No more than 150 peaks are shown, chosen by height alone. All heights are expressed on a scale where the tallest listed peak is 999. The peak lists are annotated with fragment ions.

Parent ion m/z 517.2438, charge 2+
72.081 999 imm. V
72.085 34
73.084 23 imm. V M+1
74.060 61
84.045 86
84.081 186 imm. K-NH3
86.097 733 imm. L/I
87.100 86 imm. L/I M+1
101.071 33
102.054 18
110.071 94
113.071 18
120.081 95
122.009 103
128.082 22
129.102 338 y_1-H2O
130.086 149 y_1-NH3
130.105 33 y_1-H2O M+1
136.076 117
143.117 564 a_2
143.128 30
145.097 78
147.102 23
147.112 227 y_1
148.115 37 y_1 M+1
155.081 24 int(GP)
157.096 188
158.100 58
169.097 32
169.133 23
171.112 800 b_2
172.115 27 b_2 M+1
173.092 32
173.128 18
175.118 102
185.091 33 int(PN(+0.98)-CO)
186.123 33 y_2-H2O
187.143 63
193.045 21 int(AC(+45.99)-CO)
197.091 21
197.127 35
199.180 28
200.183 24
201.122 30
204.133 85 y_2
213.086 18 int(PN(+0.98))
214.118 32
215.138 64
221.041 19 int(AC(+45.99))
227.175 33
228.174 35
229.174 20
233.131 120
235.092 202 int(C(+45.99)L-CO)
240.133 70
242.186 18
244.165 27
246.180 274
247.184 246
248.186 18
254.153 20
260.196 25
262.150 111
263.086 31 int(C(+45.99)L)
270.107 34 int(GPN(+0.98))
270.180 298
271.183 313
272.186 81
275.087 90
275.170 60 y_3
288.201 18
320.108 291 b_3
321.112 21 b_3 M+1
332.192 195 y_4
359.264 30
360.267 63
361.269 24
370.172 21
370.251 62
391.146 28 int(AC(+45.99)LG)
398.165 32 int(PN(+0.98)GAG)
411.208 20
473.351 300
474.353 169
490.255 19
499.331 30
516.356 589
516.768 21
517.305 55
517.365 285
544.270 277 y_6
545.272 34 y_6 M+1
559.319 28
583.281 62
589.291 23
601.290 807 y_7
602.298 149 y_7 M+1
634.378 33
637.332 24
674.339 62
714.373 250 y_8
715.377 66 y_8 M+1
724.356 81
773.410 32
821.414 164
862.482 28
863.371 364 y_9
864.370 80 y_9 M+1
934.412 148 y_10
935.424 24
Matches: {"VAC(+45.99)LGPN(+0.98)GAGK": "high"}
Mods: methylthio (MMTS) blocking on C3 and deamidation on N7
Precursor error: -0.2 ppm
Explained intensity: 57%
Cleavages seen: 9 of 10
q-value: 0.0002
Precursor neutral mass: 1032.473 Da
Order not shown by the fragments: P6-N7

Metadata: Source organism: Saccharomyces cerevisiae. Experimental condition: material: whole cell lysate, affinity pulldown eluate; medium: YPD; time: mid-exponential phase. The protease here was trypsin. These spectra were measured on Q Exactive.